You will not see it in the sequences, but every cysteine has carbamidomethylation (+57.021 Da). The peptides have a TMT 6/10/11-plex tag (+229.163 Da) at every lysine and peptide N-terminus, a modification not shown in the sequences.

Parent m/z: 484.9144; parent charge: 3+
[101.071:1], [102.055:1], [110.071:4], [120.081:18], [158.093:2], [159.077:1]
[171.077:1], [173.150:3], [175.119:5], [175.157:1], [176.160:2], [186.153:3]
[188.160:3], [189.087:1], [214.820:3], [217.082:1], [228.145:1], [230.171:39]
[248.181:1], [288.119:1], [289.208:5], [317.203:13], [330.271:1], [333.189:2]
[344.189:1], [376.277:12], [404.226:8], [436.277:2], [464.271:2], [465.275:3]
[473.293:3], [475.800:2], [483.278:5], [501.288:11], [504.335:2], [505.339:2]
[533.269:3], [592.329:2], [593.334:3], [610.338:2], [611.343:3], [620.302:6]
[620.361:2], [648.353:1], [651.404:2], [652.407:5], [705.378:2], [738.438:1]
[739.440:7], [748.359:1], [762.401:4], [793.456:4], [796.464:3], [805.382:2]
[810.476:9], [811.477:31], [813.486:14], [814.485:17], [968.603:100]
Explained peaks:
* 175.12 = y1
* 333.19 = y3
* 404.23 = y4
* 533.27 = y5
* 620.30 = y6
* 748.36 = y8
* 805.38 = y9
* 317.20 = b1
* 501.29 = b3
* 648.35 = b4
* 705.38 = b5
* 762.40 = b6
* 158.09 = y1-NH3
* 228.15 = y2-H2O
* 483.28 = b3-H2O
* 289.21 = a1
* 473.29 = a3
* 620.36 = a4
* 288.12 = internal-ASE
* 102.06 = imm. E
* 120.08 = imm. F
* 230.17 = whole tag
Peptide candidates: {"SPSFGGASEASAR": "confident, 99%"}
Chemical formula: C58[13C]4H98N17[15N]O22
Precursor mass error: +0.4 ppm
Backbone bonds with an ion: 10 of 12
Species: Homo sapiens
Precursor neutral mass: 1451.721 Da

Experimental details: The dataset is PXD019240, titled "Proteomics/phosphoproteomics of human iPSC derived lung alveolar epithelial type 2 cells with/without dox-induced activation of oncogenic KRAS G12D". Derived from Homo sapiens. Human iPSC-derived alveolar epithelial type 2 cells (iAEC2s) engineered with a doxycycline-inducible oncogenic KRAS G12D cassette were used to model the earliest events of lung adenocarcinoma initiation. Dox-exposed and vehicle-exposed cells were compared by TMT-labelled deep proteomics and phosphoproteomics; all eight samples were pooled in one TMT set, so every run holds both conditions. Digestion enzyme: trypsin. The instrument was Q Exactive HF-X. These are deconvoluted peaks, so an ion of higher charge, the precursor included, can appear at its 1+ m/z.